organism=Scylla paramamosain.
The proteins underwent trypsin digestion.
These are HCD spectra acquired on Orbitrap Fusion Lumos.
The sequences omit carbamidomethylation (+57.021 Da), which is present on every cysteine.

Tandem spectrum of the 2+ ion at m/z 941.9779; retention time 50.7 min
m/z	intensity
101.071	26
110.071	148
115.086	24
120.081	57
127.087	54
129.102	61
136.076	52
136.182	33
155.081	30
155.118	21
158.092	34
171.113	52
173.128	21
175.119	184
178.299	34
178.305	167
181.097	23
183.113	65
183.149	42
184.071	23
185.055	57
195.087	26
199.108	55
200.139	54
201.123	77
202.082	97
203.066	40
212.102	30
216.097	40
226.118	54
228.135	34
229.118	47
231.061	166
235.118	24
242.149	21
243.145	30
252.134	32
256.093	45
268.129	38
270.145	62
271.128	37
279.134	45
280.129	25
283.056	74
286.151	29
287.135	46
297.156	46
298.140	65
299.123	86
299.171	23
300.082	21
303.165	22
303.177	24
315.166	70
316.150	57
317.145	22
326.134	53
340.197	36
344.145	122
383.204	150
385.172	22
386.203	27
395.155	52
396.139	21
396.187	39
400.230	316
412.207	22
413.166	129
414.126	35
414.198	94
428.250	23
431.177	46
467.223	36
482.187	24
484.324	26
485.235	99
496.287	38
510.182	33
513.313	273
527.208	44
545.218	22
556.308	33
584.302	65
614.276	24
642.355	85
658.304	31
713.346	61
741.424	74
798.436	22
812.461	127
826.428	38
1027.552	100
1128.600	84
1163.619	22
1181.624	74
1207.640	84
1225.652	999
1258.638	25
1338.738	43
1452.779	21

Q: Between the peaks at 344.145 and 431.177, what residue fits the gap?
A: The separation is 87.032, consistent with serine (S) at residue mass 87.032.

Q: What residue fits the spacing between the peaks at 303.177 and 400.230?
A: Subtraction gives 97.053, which matches the residue mass of proline (P) (97.053).

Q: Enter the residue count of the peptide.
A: 18 amino acid residues.

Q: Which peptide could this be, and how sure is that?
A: DDLSNIPTSQAVELPGAR, confident, 99%

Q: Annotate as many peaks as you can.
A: imm(Q) = 101.07, int. PG-CO = 127.09, int. PG = 155.08, y1-NH3 = 158.09, int. AV = 171.11, int. LS-CO = 173.13, y1 = 175.12, int. PT-H2O = 181.10, int. LS-H2O = 183.11, int. SN-H2O = 184.07, int. PT = 199.11, int. NI-CO = 200.14, int. LS = 201.12, int. SN = 202.08, a2 = 203.07, int. SQ = 216.10, int. PGA = 226.12, int. NI = 228.14, int. DL = 229.12, b2 = 231.06, y3-NH3 = 286.15, int. SQA = 287.14, int. LSN-H2O = 297.16, int. QAV = 299.17, y3 = 303.18, int. LSN = 315.17, a3 = 316.15, int. TSQ = 317.15, b3-H2O = 326.13, b3 = 344.15, y4-NH3 = 383.20, int. SQAV = 386.20, y4 = 400.23, b4-H2O = 413.17, int. PTSQ = 414.20, int. LSNI = 428.25, b4 = 431.18, int. PTSQA = 485.24, y5-NH3 = 496.29, y5 = 513.31, b5-H2O = 527.21, b5 = 545.22, int. PTSQAV = 584.30, y6 = 642.36, b6 = 658.30, y7 = 741.42, y8 = 812.46, y10 = 1027.55, y11 = 1128.60, y12-H2O = 1207.64, y12 = 1225.65, y13 = 1338.74, y14 = 1452.78

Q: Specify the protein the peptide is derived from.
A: Protein ABHD14A (O3P69_004258, A0AAW0UIP3), residues 261 to 278.

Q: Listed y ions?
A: y1, y3, y4, y5, y6, y7, y8, y10, y11, y12, y13 and y14.